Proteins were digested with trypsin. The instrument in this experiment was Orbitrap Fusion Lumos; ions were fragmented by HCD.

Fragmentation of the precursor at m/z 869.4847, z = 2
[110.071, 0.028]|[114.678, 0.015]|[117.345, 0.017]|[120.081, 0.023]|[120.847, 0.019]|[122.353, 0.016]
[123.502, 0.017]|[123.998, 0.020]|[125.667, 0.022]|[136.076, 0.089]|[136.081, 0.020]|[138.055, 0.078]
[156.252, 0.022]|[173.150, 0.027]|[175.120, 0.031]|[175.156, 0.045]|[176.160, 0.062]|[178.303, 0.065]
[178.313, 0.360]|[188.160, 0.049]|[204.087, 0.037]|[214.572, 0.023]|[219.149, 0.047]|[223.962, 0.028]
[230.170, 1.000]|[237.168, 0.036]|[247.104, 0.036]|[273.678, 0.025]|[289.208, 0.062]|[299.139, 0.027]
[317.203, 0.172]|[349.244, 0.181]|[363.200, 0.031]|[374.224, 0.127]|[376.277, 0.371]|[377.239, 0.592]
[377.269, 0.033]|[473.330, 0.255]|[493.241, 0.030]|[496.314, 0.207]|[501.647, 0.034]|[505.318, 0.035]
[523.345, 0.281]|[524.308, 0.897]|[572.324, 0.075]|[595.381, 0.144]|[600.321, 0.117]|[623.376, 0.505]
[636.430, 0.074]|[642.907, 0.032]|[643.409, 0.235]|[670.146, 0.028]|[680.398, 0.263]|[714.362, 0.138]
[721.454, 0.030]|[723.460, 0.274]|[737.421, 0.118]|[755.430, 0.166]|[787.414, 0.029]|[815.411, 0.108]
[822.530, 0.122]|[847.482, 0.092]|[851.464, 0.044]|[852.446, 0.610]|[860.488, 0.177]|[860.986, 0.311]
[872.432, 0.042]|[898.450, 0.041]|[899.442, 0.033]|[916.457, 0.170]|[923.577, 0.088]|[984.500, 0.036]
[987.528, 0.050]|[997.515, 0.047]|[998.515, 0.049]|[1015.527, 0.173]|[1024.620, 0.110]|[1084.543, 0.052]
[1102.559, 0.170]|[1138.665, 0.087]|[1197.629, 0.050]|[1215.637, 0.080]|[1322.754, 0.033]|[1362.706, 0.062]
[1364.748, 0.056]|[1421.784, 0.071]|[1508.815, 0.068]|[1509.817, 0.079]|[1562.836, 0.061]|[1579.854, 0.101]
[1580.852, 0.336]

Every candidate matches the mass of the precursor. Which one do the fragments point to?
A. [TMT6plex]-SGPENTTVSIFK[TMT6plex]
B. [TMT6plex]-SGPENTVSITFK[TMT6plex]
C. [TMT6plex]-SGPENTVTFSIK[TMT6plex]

[TMT6plex]-SGPENTTVSIFK[TMT6plex], labeled A. Matching b and y ions: 19 for A, 14 for B and 14 for C.

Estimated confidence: 90%
Matched peaks:
230.170	intact tag
376.277	y1
860.986	precursor-NH3 2+
523.345	y2
723.460	y4
860.488	precursor-H2O 2+
1015.527	b8
317.203	b1
1102.559	b9
916.457	b7
714.362	b5
374.224	b2
822.530	y5
600.321	b4
1024.620	y7
815.411	b6
923.577	y6
1138.665	y8
1215.637	b10
572.324	a4
636.430	y3
1421.784	y11
1362.706	b11
289.208	a1
1084.543	b9-H2O
987.528	a8
1197.629	b10-H2O
998.515	b8-H2O isotope
997.515	b8-H2O
898.450	b7-H2O
787.414	a6
120.081	imm. F